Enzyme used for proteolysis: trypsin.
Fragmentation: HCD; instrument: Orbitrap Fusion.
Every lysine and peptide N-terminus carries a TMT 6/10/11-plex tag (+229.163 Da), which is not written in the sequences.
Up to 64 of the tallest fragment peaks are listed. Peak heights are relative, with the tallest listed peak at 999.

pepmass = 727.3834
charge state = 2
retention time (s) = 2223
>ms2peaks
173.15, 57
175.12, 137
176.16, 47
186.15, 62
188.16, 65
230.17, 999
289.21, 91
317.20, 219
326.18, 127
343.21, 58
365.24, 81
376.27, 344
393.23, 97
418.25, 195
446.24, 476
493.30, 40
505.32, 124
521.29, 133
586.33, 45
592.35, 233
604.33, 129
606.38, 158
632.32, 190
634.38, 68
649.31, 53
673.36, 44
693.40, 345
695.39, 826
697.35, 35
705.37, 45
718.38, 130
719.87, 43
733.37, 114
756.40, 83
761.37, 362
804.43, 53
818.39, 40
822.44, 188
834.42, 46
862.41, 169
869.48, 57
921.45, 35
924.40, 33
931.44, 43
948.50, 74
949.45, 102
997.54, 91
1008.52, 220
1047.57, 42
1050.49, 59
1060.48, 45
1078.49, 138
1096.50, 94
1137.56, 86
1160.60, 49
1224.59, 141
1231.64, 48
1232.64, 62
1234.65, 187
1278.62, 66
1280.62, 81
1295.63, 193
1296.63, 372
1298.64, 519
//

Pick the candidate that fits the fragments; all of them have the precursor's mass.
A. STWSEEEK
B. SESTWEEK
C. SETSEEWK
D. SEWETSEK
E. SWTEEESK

SEWETSEK, choice D. The counts of b and y ions that match are 8 for A, 8 for B, 6 for C, 14 for D and 8 for E.

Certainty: 0.99
Peak assignments: 230.17 intact tag, 446.24 b_2, 761.37 b_4, 693.40 y_4, 376.27 y_1, 592.35 y_3, 1008.52 y_6, 317.20 b_1, 418.25 a_2, 632.32 b_3, 822.44 y_5, 862.41 b_5, 1078.49 b_7, 718.38 prec-H2O++, 604.33 a_3, 505.32 y_2, 733.37 a_4, 949.45 b_6, 289.21 a_1, 1137.56 y_7, 1050.49 a_7, 804.43 y_5-H2O, 834.42 a_5, 1060.48 b_7-H2O, 931.44 b_6-H2O, 921.45 a_6